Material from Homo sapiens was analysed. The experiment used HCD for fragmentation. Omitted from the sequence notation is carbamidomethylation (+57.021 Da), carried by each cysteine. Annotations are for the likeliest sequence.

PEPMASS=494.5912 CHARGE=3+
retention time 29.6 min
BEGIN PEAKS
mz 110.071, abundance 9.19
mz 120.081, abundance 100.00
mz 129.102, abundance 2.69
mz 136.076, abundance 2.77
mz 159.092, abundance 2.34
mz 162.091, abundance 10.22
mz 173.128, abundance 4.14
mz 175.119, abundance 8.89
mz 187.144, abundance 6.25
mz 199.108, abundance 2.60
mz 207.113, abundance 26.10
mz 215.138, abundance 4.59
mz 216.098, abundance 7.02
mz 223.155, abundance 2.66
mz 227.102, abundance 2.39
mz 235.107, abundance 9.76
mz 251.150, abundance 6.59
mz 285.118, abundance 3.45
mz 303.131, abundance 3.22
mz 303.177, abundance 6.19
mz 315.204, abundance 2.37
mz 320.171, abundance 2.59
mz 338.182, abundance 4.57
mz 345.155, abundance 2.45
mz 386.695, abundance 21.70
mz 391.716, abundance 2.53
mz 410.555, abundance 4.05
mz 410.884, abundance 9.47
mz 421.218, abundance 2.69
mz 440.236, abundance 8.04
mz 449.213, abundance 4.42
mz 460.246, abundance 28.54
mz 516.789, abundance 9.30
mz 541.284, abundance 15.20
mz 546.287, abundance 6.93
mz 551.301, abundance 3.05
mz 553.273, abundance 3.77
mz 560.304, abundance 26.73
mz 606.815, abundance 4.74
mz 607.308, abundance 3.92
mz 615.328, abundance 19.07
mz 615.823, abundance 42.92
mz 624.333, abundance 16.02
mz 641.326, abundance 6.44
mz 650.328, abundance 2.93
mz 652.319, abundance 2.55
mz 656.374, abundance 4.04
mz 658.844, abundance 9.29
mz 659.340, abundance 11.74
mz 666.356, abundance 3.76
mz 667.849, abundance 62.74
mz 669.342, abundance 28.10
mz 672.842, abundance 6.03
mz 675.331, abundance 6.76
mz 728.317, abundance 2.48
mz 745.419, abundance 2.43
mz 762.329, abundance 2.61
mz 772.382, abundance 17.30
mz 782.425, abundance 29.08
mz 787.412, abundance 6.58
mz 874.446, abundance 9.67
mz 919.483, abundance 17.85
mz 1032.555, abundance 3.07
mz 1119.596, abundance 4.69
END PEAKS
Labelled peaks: 110.071 imm(H) | 120.081 imm(F) | 175.119 y1 | 207.113 a2 | 216.098 internal SQ | 223.155 internal LH-CO | 235.107 b2 | 251.150 internal LH | 285.118 internal SQS-H2O | 303.131 internal SQS | 303.177 y2 | 320.171 internal SLH-H2O | 338.182 internal SLH | 345.155 b3-H2O | 391.716 y6(2+) | 440.236 y3 | 460.246 y7(2+) | 516.789 y8(2+) | 541.284 y4 | 551.301 y9-H2O(2+) | 560.304 y9(2+) | 615.328 y10-H2O(2+) | 615.823 y10-NH3(2+) | 624.333 y10(2+) | 652.319 y5-NH3 | 658.844 y11-H2O(2+) | 659.340 y11-NH3(2+) | 667.849 y11(2+) | 669.342 y5 | 782.425 y6 | 919.483 y7 | 1119.596 y9
Peptide call: FSQSLHLQTHQR - very high
Chemical formula: C64H100N22O19
Calculated mass: 1480.7535 Da
Mass error: -1.2 ppm
Share of listed intensity explained: 75%
From protein: Zinc finger protein 223 (ZNF223, Q9UK11)
Neutral mass: 1480.752 Da